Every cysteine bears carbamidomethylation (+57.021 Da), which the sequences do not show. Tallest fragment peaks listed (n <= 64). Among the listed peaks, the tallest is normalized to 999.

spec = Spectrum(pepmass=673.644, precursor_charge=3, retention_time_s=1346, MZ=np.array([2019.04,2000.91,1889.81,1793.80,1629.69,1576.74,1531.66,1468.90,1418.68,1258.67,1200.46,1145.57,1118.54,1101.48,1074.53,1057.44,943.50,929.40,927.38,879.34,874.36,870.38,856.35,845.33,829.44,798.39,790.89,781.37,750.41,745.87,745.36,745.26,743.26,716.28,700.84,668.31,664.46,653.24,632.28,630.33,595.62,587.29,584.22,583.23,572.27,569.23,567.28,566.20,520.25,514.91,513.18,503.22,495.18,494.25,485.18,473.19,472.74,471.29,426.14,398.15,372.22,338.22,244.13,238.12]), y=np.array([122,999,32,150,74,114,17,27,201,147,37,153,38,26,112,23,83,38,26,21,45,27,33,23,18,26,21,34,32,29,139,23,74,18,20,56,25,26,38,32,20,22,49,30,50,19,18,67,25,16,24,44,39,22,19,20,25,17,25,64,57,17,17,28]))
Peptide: QPGCSACLAMNDDKVPAGK
Estimated probability: 0.99
Molecular formula: C81H135N25O29S3
Share of listed intensity explained: 41%
Backbone bonds with an ion: 11 of 18
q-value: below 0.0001
From protein: 3-isopropylmalate dehydratase large subunit (leuC, A5FKC6)
Residues: 402-420
Taxon: Flavobacterium johnsoniae
Order not fixed by the main ion series: Q1-P2, G3-C4, D12-K14, P16-K19
Explained peaks: 244.13 is internal DK, 372.22 is y4, 426.14 is b4-17, 471.29 is y5, 513.18 is b5-17, 583.23 is b6-18, 584.22 is b6-17, 700.84 is y13-18^2, 743.26 is b7-18, 745.36 is y14^2, 829.44 is y8, 856.35 is b8-18, 874.36 is b8, 927.38 is b9-18, 943.50 is y9, 1074.53 is y10, 1145.57 is y11, 1258.67 is y12, 1418.68 is y13, 1576.74 is y15, 1629.69 is b15-18, 1793.80 is y17

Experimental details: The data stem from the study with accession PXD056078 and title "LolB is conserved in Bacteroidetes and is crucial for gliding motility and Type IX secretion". Species sampled: Flavobacterium johnsoniae. Peptides were produced with trypsin as the protease. Acquired on timsTOF Pro.